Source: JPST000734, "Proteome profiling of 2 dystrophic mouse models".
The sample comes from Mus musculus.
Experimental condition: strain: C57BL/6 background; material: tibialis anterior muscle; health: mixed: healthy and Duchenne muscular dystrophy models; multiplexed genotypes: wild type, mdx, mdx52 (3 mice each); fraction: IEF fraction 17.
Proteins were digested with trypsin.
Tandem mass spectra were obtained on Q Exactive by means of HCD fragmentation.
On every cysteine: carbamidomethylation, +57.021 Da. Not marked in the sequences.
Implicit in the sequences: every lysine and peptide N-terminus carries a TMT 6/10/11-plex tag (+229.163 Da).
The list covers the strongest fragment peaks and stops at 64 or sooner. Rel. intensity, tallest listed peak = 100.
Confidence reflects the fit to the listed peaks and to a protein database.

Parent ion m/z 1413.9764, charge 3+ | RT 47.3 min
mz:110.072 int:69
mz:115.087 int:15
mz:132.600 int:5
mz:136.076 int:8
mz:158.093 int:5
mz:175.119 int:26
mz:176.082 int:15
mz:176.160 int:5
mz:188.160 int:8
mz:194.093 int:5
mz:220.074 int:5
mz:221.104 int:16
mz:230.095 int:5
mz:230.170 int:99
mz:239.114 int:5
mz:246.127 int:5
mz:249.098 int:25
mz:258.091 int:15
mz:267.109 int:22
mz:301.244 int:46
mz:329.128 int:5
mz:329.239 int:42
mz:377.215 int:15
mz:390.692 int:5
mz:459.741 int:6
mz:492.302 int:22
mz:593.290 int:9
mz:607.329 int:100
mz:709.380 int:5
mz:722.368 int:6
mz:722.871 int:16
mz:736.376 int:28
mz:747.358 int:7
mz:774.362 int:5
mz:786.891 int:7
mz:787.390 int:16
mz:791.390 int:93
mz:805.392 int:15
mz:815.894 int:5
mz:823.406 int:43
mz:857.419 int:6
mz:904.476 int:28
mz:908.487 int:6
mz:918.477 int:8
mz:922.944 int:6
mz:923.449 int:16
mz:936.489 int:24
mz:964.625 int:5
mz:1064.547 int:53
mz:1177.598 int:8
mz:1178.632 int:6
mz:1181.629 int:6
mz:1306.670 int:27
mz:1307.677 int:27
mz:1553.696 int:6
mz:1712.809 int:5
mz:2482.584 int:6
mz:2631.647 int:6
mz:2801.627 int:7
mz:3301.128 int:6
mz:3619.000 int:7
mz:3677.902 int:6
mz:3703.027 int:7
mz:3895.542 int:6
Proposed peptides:
1) VYDESIQLEHEGTNPCSVNNGDCSQLCLPTSETTR [confident]
Chemical formula: C170[13C]4H276N49[15N]O67S3 | Monoisotopic mass: 4238.8994 Da | Cleavages seen: 17 of 34 | Protein's organism: Mus musculus | Precursor neutral mass: 4238.907 Da
Fragment matches:
mz:110.072 int:69 <imm H>
mz:115.087 int:15 <?>
mz:132.600 int:5 <?>
mz:136.076 int:8 <imm Y>
mz:158.093 int:5 <y1-17>
mz:175.119 int:26 <y1>
mz:176.082 int:15 <?>
mz:176.160 int:5 <?>
mz:188.160 int:8 <?>
mz:194.093 int:5 <?>
mz:220.074 int:5 <?>
mz:221.104 int:16 <?>
mz:230.095 int:5 <PC-28 internal>
mz:230.170 int:99 <intact tag>
mz:239.114 int:5 <EH-28 internal>
mz:246.127 int:5 <?>
mz:249.098 int:25 <EH-18 internal>
mz:258.091 int:15 <PC internal>
mz:267.109 int:22 <EH internal>
mz:301.244 int:46 <a1>
mz:329.128 int:5 <?>
mz:329.239 int:42 <b1>
mz:377.215 int:15 <y3>
mz:390.692 int:5 <?>
mz:459.741 int:6 <?>
mz:492.302 int:22 <b2>
mz:593.290 int:9 <y5>
mz:607.329 int:100 <b3>
mz:709.380 int:5 <?>
mz:722.368 int:6 <b10^2>
mz:722.871 int:16 <?>
mz:736.376 int:28 <b4>
mz:747.358 int:7 <?>
mz:774.362 int:5 <y7-17>
mz:786.891 int:7 <b11^2>
mz:787.390 int:16 <?>
mz:791.390 int:93 <y7>
mz:805.392 int:15 <b5-18>
mz:815.894 int:5 <?>
mz:823.406 int:43 <b5>
mz:857.419 int:6 <b13-17^2>
mz:904.476 int:28 <y8>
mz:908.487 int:6 <a6>
mz:918.477 int:8 <b6-18>
mz:922.944 int:6 <b14^2>
mz:923.449 int:16 <?>
mz:936.489 int:24 <b6>
mz:964.625 int:5 <?>
mz:1064.547 int:53 <b7>
mz:1177.598 int:8 <y10>
mz:1178.632 int:6 <?>
mz:1181.629 int:6 <?>
mz:1306.670 int:27 <b9>
mz:1307.677 int:27 <b9+i>
mz:1553.696 int:6 <?>
mz:1712.809 int:5 <?>
mz:2482.584 int:6 <?>
mz:2631.647 int:6 <?>
mz:2801.627 int:7 <?>
mz:3301.128 int:6 <?>
mz:3619.000 int:7 <?>
mz:3677.902 int:6 <?>
mz:3703.027 int:7 <?>
mz:3895.542 int:6 <?>